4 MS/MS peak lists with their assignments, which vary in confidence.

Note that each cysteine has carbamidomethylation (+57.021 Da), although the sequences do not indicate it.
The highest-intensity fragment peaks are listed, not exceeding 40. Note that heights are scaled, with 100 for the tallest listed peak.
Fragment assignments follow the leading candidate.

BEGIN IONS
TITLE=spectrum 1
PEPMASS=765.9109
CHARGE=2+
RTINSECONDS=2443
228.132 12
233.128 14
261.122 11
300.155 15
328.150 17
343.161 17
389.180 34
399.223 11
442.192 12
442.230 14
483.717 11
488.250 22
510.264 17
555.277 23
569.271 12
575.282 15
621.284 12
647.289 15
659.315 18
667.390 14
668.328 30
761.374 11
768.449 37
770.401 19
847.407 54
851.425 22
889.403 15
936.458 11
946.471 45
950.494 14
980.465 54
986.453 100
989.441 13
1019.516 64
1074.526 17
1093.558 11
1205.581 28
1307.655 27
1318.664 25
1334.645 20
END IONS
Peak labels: 1019.516: y10+; 510.264: y10++; 1205.581: y12+; 1318.664: y13+
Hits:
1. VLLDAPCSGTGIISK | 60%

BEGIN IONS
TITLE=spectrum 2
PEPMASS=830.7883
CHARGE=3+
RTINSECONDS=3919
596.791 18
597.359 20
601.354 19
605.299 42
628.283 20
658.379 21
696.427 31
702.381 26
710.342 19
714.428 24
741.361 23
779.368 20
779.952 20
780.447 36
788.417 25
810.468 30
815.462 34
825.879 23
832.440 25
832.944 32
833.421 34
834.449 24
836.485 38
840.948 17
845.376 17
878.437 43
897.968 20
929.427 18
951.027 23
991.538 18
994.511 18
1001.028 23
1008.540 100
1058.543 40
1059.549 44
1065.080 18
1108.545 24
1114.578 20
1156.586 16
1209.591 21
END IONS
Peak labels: 788.417: y7+; 1058.543: y10+; 840.948: y16++; 897.968: y17++; 597.359: b6+; 696.427: b7+; 810.468: b8+; 832.440: y16-NH3++; 832.944: y16-NH3++ isotope; 1059.549: y10+ isotope
Hits:
1. IAADLLVNPAQVNIGNVDELVANK | 60%

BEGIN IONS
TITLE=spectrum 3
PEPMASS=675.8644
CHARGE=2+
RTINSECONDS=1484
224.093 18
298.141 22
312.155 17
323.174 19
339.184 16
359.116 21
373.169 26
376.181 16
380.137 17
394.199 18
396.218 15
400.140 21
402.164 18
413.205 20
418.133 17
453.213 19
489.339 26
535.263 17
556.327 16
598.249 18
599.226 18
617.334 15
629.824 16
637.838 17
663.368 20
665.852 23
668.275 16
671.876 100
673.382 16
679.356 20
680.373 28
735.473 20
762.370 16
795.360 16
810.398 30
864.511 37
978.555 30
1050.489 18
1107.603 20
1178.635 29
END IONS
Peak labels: 489.339: y4+; 735.473: y6+; 864.511: y7+; 978.555: y8+; 1107.603: y9+; 1178.635: y10+; 373.169: b4+; 598.249: b6-H2O+; 599.226: b6-NH3+
Hits:
1. TAAENEFVTLKK | 99%
Mods: none; Precursor mass error: -3.6 ppm; Intensity explained: 25%; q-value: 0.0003; Residues the ladder does not order: T1-A2, F7-V8, T9-K12

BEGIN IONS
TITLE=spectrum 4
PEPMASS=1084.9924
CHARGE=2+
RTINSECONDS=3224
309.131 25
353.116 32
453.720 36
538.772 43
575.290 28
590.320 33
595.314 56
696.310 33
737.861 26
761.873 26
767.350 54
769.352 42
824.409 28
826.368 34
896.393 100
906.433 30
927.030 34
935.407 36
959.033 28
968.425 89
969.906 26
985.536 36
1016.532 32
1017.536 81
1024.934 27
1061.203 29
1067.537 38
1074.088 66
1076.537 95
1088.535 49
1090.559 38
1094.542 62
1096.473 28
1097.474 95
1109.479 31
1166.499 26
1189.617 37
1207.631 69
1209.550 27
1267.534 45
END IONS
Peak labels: 767.350: y6+; 1109.479: y9+; 1166.499: y10+; 1267.534: y11+; 826.368: y15++; 935.407: y17++; 575.290: b5+
Hits:
1. IWAFGPETTGPNMVVDM[Oxidation]CK | 80%
2. IWAFGPETTGPNM[Oxidation]VVDMCK | 10%
Organism: Arabidopsis thaliana

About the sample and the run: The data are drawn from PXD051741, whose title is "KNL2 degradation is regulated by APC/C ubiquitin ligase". Organism: Arabidopsis thaliana. The protein sample was treated with trypsin for digestion. The mass spectrometer was maXis.